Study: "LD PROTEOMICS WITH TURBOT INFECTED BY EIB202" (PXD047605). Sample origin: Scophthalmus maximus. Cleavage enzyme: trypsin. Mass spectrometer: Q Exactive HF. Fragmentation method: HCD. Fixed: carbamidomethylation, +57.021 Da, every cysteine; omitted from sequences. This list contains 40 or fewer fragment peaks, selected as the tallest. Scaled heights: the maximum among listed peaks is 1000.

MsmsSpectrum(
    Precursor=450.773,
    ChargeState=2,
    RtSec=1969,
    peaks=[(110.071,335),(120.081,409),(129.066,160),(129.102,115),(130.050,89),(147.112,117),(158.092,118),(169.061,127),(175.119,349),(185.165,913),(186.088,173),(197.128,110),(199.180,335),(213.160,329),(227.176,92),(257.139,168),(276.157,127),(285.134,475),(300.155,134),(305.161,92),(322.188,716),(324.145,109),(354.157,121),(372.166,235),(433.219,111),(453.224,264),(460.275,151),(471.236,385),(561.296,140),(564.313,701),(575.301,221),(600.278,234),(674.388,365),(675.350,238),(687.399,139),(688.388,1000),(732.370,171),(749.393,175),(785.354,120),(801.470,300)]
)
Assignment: VLLDAIEK
Posterior probability: 0.99
Share of listed intensity explained: 32%; Bond coverage: 6 of 7; Precursor neutral mass: 899.531 Da; Stretches of unproven order: A5-I6
Marked peaks:
- 129.102: y1-18
- 147.112: y1
- 185.165: a2
- 213.160: b2
- 276.157: y2
- 300.155: LDA internal
- 460.275: y4
- 575.301: y5
- 688.388: y6
- 801.470: y7
Probable co-eluting peptide: HFSVEGQLEFR, 3+, precursor 450.23. Ions: y1 175.119, b2 285.134, y2 322.188, b3 372.166, b4 471.236, y4 564.313, b5 600.278, y6 749.393, b7 785.354